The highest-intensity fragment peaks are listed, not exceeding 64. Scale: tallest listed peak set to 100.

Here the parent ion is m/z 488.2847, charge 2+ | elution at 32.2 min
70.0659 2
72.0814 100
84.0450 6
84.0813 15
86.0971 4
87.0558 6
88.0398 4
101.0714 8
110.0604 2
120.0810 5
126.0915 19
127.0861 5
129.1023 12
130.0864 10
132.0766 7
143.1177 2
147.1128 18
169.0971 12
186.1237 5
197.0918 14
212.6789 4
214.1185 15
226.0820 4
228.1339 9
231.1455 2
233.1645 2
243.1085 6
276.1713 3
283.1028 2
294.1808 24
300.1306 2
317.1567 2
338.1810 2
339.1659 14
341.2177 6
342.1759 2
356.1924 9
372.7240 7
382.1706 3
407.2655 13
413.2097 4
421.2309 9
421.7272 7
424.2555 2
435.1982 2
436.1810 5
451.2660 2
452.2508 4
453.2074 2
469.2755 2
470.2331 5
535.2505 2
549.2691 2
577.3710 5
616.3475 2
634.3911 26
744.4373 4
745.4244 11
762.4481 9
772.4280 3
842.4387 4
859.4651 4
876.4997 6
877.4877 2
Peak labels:
ion	m/z
V immonium	72.0814
Q-NH3 immonium	84.0450
K-NH3 immonium	84.0813
L/I immonium	86.0971
N immonium	87.0558
Q immonium	101.0714
F immonium	120.0810
K(ac)-NH3 immonium	126.0915
y1-H2O	129.1023
y1-NH3	130.0864
K(ac) immonium	143.1177
y1	147.1128
a2	186.1237
b2-NH3	197.0918
b2	214.1185
int(GK(ac))	228.1339
int(NQ)	243.1085
y2-H2O	276.1713
y2	294.1808
int(NQG)	300.1306
int(GK(ac)I)	341.2177
b3	342.1759
int(QGK(ac))	356.1924
b4-NH3	382.1706
y3	407.2655
int(QGK(ac)I)	469.2755
int(NQGK(ac))	470.2331
y4	577.3710
y5	634.3911
y6-NH3	745.4244
y6	762.4481
y7-NH3	859.4651
y7	876.4997
Interpretation: VNQGK(ac)IFK
Certainty: near certain
Also possible: none in contention
Modified residues: acetylation on K5
Elemental formula: C45H74N12O12
Share of listed intensity explained: 75%
Cleavages seen: 7 of 7
Protein match: Elongation factor 1-gamma (Eef1g, Q9D8N0)
Protein positions: 430-437
Termini: one end was not made by the enzyme
Residues whose order the peaks leave open: none

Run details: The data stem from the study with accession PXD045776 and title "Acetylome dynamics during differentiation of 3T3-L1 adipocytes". The sample was obtained from Mus musculus. Protease: trypsin. Data were collected on Q Exactive HF.